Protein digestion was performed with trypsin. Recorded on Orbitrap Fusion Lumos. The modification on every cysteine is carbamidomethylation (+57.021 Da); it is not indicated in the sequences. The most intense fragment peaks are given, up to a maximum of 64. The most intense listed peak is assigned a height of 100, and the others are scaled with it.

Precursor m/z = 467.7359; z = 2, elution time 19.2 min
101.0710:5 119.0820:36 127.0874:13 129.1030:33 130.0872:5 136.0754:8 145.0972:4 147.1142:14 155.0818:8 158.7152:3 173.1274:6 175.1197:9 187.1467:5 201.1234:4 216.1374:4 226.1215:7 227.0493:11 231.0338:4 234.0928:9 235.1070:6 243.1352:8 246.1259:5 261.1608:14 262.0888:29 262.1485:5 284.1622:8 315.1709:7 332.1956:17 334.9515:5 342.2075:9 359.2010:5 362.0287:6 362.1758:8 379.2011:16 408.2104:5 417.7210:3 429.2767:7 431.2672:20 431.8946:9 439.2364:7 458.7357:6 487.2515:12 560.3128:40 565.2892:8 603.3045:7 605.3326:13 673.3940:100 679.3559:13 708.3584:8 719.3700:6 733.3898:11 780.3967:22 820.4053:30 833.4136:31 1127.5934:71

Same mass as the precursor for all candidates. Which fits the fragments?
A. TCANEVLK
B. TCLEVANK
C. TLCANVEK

Candidate B: TCLEVANK. The b and y ions that match come to 4 for A, 9 for B and 3 for C.

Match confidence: 99%
What each peak is: y1-H2O at 129.1030; y1-NH3 at 130.0872; y1 at 147.1142; y4++ at 216.1374; a2 at 234.0928; y2 at 261.1608; b2 at 262.0888; y3-NH3 at 315.1709; y3 at 332.1956; int LEV at 342.2075; y7-H2O++ at 408.2104; y4 at 431.2672; parent-H2O++ at 458.7357; y5 at 560.3128; y6 at 673.3940; y7 at 833.4136